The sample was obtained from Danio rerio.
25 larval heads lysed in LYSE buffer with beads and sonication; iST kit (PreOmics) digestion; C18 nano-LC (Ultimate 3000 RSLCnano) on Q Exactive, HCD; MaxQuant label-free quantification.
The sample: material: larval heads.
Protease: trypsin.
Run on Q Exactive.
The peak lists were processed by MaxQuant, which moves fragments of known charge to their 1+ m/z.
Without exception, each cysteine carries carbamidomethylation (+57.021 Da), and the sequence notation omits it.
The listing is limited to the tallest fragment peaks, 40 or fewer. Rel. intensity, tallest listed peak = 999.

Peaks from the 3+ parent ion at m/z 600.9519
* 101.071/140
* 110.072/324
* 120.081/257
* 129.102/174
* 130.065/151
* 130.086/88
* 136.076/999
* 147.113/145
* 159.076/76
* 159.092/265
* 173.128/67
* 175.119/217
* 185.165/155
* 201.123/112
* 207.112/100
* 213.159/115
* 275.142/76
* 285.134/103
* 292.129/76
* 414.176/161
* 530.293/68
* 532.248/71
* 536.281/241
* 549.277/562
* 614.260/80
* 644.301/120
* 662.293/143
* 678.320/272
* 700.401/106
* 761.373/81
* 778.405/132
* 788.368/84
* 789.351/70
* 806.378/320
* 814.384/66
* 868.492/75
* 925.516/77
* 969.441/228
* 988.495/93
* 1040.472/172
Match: IM[Oxidation]GGTWVAYQEPNYR (confident, 99%)
PTMs: oxidation on M2
Error: +2.1 ppm
Intensity explained: 56%
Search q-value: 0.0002
Source protein: BetagammaX-crystallin (crybgx, Q45FX8)
Protein positions: 160-174
Precursor neutral mass: 1799.834 Da
Residues the ladder does not order: I1-W6, P12-Y14
Assigned peaks: 175.119 y1; 549.277 y4; 275.142 y4(2+); 678.320 y5; 806.378 y6; 969.441 y7; 1040.472 y8; 662.293 b6; 532.248 y4-17; 788.368 y6-18; 789.351 y6-17; 814.384 b8-18; 159.076 internal GT; 292.129 internal YQ; 101.071 Q immonium; 136.076 Y immonium; 159.092 W immonium